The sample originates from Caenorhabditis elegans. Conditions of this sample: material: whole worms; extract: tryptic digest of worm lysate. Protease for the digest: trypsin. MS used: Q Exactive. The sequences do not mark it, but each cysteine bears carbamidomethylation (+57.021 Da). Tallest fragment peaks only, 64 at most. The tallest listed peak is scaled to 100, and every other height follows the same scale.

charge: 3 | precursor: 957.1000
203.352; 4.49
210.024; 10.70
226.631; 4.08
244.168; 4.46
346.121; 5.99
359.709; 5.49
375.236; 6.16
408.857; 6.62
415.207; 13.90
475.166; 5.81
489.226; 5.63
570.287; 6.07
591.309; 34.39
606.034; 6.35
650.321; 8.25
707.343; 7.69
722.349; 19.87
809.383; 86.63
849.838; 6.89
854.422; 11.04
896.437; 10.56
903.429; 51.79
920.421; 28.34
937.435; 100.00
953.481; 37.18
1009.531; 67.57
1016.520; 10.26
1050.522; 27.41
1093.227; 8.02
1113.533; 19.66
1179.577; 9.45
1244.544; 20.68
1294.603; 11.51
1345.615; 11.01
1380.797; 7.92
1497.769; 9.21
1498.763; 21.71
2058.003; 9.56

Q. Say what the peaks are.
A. 375.236 [y(3) +SLR] | 591.309 [y(5) +SE] | 722.349 [y(6) +M] | 809.383 [y(7) +S] | 937.435 [y(8) +Q] | 1050.522 [y(9) +I] | 1179.577 [y(10) +E] | 1294.603 [y(11) +D] | 570.287 [b(5)] | 707.343 [b(6) +H] | 854.422 [b(7) +F] | 953.481 [b(8) +V] | 1113.533 [b(9) +C] | 1244.544 [b(10) +M] | 1345.615 [b(11) +T] | 920.421 [y(8)-NH3] | 475.166 [internal TEDE]

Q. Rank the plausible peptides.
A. NDNLIHFVCMTTEDEIQSMSESLR (firm)

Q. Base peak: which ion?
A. The peak at m/z 937.435 comes from y(8), that is, the last 8 residues (QSMSESLR), charge 1+.

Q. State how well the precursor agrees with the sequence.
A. The calculated m/z equals 957.0982; accordingly, the error equals +1.9 ppm.

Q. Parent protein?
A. Acetyl-CoA carboxylase (pod-2, H2L0M0), residues 188 to 211.